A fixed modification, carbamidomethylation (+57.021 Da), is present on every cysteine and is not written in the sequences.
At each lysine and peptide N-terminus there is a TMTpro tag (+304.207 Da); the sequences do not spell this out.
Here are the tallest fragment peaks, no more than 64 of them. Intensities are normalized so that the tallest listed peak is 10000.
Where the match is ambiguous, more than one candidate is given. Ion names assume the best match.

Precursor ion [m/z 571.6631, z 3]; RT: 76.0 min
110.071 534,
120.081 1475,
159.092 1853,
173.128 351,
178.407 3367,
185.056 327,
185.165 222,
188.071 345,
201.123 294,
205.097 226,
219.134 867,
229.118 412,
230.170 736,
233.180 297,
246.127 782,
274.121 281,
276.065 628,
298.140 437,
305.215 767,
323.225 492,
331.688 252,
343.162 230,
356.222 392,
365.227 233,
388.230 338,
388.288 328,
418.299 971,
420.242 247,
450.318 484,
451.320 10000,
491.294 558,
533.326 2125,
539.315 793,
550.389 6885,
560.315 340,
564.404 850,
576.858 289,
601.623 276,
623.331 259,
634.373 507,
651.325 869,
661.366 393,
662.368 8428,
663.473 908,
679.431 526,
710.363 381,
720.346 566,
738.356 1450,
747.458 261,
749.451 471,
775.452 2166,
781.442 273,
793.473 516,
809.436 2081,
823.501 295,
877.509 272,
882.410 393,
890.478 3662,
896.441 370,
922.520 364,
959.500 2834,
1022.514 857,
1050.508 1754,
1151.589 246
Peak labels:
- 451.320: y1 +K
- 550.389: y2 +V
- 663.473: y3 +L
- 823.501: y4 +C
- 418.299: b1 +L
- 533.326: b2 +D
- 662.368: b3 +E
- 775.452: b4 +L
- 890.478: b5 +D
- 1050.508: b6 +C
- 634.373: a3
- 747.458: a4
- 1022.514: a6
- 201.123: int(LD-CO)
- 229.118: int(LD)
- 246.127: int(CL-CO)
- 274.121: int(CL)
- 276.065: int(DC)
- 305.215: whole tag
Candidate peptides: {"LDELDCLVK": "near certain"}
PTMs: only the fixed ones | Chemical formula: C63[13C]14H131N13[15N]4O23S | Share of listed intensity explained: 59% | Bonds covered: 8 of 8 | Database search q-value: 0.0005 | Species: Homo sapiens | Residues whose order the peaks leave open: none

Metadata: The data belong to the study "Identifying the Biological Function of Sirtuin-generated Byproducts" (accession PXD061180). Sample source (organism): Homo sapiens. Experimental condition: strain: HCT116; material: cell lysate; extract: soluble fraction after 48-58 °C heat gradient; multiplexed treatments: water control, O-acetyl-ADP-ribose, ADP-ribose, nicotinamide, NAD, AMP (1 mM each). Proteins were digested with trypsin. Instrument used: Orbitrap Fusion Lumos. Fragmentation used: HCD.